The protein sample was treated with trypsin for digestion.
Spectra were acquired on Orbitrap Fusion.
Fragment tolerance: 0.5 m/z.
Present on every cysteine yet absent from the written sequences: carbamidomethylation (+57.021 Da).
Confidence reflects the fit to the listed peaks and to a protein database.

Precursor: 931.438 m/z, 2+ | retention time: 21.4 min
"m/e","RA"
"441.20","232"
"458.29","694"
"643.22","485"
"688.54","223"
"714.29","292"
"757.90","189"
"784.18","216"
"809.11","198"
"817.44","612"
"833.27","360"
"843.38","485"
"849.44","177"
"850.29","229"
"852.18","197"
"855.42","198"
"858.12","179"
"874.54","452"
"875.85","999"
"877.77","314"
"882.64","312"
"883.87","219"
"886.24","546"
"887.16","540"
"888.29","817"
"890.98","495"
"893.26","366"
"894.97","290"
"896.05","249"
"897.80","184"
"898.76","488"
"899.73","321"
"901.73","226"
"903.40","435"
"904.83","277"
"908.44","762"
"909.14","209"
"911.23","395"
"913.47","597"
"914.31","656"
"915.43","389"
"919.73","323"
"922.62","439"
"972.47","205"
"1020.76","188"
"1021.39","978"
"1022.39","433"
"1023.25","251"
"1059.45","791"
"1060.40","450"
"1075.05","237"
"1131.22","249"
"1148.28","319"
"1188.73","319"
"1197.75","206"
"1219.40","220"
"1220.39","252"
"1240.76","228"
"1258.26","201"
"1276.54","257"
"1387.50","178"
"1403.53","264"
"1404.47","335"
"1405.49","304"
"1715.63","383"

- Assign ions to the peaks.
  441.20 [b4-18 or y4-17]; 458.29 [y4]; 643.22 [y6]; 714.29 [y7]; 757.90 [y14-18^2+]; 817.44 [y15^2+]; 843.38 [y8]; 922.62 [precursor-18^2+]; 972.47 [y9]; 1059.45 [y10]; 1060.40 [y10 isotope]; 1131.22 [b10-17]; 1148.28 [b10]; 1188.73 [y11]; 1219.40 [b11]; 1276.54 [b12]; 1387.50 [b13-17]; 1403.53 [y13]; 1404.47 [b13]; 1405.49 [b13 isotope]; 1715.63 [b16]

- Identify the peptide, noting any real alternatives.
  DLTENTESEEAGKPVDK (confident, 99%)

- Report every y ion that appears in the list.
  y4, y6, y7, y8, y9, y10, y11, y13 and y15.

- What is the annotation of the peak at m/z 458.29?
  The peak at m/z 458.29 is y4: the last 4 residues (PVDK), charge 1+.

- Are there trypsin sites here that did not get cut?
  No, none.

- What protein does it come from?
  Dipeptidase (B2M23_18215, A0AAC9W4N5), residues 94 to 110.